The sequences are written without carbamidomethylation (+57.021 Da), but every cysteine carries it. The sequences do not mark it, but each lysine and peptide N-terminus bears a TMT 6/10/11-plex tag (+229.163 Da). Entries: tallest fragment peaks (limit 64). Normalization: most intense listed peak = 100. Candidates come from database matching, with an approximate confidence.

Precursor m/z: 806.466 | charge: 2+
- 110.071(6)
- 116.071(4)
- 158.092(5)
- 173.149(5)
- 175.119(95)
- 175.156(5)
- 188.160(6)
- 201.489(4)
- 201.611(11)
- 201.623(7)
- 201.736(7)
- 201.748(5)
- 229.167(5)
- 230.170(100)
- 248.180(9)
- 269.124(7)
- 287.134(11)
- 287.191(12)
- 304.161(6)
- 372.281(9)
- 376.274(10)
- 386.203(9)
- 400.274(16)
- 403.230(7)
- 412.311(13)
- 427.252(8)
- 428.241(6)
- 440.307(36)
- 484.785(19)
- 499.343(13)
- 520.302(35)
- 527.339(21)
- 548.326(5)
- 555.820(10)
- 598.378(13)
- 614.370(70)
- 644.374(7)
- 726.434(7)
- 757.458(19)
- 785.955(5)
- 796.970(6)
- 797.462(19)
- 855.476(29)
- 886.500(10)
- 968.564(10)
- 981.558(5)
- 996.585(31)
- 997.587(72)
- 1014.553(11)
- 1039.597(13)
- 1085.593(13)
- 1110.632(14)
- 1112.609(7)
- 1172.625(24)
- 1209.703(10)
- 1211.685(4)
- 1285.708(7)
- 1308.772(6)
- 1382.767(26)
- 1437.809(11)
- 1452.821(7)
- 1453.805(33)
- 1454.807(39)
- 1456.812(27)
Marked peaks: y1 at 175.119; y2 at 304.161; y3 at 403.230; y6 at 644.374; y7 at 757.458; y8 at 886.500; y9 at 1014.553; y10 at 1085.593; y11 at 1172.625; y12 at 1285.708; b2 at 440.307; b3 at 527.339; b4 at 598.378; b5 at 726.434; b6 at 855.476; b7 at 968.564; b8 at 1039.597; b9 at 1110.632; b10 at 1209.703; b11 at 1308.772; b12 at 1437.809; y1-17 at 158.092; y2-17 at 287.134; y3-17 at 386.203; a2 at 412.311; a3 at 499.343; parent-18^2 at 797.462; tag ion at 230.170
Best hit: PLSAQELAAVVER
Est. probability: 99%
Chemical formula: C68[13C]4H123N18[15N]O22
Matched intensity: 50%
Bonds covered: 12 of 12
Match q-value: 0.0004
Protein: Sigma-54-dependent Fis family transcriptional regulator (DQK91_20225, A0A6P1ZF02)
Location: 104-116
Measured neutral mass: 1610.917 Da

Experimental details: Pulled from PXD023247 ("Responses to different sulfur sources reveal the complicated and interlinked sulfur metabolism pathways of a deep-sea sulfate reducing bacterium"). Sample origin: Oceanidesulfovibrio marinus. Cleavage enzyme: trypsin. Tandem mass spectra were obtained on Q Exactive Plus by means of HCD fragmentation.